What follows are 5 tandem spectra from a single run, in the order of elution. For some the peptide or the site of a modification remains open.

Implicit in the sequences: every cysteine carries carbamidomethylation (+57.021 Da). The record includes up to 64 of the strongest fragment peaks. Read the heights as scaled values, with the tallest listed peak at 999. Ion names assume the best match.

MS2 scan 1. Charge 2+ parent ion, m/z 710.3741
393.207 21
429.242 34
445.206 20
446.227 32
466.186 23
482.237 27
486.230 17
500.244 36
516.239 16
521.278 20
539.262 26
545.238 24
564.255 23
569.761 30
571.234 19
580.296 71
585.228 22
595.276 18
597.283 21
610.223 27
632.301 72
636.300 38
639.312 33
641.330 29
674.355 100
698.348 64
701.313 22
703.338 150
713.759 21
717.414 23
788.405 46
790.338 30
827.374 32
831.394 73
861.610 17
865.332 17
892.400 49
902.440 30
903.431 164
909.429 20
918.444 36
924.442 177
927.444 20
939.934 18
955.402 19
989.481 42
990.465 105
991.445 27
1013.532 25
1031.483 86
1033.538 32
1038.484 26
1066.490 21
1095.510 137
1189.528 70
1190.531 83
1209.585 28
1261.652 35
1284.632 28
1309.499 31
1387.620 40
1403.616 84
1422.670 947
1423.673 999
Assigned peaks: no assignments
Best match: unidentified
Observed mass: 1418.734 Da

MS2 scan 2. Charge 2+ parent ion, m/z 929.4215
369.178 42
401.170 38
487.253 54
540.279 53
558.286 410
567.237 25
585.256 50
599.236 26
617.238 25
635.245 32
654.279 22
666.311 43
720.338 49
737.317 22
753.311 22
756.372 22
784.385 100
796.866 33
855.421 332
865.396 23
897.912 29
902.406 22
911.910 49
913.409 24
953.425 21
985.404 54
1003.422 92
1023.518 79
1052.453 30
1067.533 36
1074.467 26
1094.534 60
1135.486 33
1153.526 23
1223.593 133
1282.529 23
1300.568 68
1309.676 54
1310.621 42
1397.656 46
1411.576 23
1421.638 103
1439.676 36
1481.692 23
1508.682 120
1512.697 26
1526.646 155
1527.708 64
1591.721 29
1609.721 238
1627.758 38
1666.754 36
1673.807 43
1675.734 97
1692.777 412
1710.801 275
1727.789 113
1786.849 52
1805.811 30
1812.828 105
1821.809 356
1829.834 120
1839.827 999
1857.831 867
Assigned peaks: no assignments
Best match: no peptide assigned
Observed mass: 1856.828 Da

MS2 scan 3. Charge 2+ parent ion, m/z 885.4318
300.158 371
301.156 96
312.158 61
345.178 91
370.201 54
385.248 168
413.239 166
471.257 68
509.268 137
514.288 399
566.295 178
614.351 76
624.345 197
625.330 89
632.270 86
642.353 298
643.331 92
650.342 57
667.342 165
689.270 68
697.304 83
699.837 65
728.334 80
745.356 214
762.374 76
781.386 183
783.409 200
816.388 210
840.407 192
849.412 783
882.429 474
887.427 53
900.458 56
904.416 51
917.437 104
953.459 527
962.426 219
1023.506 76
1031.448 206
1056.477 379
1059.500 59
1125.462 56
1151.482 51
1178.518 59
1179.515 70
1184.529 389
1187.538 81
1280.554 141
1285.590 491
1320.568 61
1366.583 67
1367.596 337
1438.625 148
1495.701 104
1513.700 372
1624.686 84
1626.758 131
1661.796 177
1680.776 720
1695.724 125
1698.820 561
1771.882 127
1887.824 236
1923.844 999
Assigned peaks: no assignments
Best match: no reliable match
Observed mass: 1768.849 Da

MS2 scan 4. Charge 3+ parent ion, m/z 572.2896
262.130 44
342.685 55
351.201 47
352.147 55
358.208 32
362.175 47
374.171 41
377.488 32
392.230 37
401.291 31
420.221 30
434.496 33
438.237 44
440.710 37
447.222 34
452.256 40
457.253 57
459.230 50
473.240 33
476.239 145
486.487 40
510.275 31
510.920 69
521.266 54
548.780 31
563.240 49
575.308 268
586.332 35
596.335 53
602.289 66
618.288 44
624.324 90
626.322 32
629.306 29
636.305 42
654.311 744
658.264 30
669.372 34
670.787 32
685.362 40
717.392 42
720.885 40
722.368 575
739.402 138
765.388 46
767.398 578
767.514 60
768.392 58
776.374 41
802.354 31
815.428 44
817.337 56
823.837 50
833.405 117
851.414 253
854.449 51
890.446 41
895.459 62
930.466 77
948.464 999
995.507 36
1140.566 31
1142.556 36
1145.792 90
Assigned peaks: no assignments
Best match: no reliable match
Observed mass: 1713.847 Da

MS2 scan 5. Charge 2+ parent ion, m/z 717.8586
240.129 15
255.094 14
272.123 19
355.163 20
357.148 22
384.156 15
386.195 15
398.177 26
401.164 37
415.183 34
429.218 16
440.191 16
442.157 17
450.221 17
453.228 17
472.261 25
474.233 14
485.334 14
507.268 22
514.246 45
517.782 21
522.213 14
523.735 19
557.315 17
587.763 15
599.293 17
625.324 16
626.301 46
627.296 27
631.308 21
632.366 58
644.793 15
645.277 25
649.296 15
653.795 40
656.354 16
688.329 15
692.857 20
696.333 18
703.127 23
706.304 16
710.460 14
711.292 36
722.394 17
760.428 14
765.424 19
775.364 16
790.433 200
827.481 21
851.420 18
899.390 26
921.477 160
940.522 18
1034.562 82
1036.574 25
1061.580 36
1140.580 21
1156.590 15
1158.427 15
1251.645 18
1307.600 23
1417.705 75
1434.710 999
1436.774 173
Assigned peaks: no assignments
Best match: no peptide assigned
Observed mass: 1433.703 Da

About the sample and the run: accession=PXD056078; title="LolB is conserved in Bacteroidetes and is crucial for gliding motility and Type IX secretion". organism=Flavobacterium johnsoniae. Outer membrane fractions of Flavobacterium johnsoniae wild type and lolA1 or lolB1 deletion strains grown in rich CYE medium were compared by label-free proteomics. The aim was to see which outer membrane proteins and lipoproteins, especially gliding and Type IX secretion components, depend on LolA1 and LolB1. Digested with trypsin. The peptides were measured on timsTOF Pro.